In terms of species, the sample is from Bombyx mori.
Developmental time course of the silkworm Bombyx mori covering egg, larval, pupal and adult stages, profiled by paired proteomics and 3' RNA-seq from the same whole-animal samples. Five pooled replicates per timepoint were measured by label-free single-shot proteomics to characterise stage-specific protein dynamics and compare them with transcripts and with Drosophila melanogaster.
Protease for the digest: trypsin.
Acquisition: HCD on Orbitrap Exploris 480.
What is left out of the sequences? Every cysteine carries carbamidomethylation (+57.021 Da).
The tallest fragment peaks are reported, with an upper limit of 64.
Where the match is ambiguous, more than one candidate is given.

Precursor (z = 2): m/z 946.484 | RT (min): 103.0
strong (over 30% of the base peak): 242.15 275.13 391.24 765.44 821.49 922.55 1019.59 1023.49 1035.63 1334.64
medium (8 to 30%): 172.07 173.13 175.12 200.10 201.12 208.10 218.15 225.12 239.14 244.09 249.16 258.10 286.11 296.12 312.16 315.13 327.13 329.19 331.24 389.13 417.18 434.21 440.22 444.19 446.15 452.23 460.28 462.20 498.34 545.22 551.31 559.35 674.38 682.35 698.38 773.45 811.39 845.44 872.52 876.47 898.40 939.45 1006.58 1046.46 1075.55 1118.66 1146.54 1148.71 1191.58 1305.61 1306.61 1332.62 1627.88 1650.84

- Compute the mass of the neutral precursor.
  First m/z − 1.00728, then × 2: 1890.953 Da.

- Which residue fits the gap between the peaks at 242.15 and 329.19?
  The spacing of 87.04 matches serine (S), whose residue mass is 87.03.

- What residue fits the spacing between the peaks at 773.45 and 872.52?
  The separation is 99.07, consistent with valine (V) at residue mass 99.07.

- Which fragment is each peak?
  [(218.15, "y2"), (331.24, "y3"), (460.28, "y4"), (559.35, "y5"), (674.38, "y6"), (773.45, "y7"), (872.52, "y8"), (1019.59, "y9"), (1118.66, "y10"), (1650.84, "y15"), (242.15, "b2"), (329.19, "b3"), (201.12, "y2-NH3"), (225.12, "b2-NH3"), (312.16, "b3-NH3")]

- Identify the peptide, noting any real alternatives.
  LQSSDNEVFVVDVEIAK
Conf.: 90%
Alternative assignments: none
Likely interfering peptide: TVEATNEILTPPEPLIR, 2+, precursor 947.03. Ions: y1 175.12, y4 498.34, y7 821.49, y8 922.55, y9 1035.63, y10 1148.71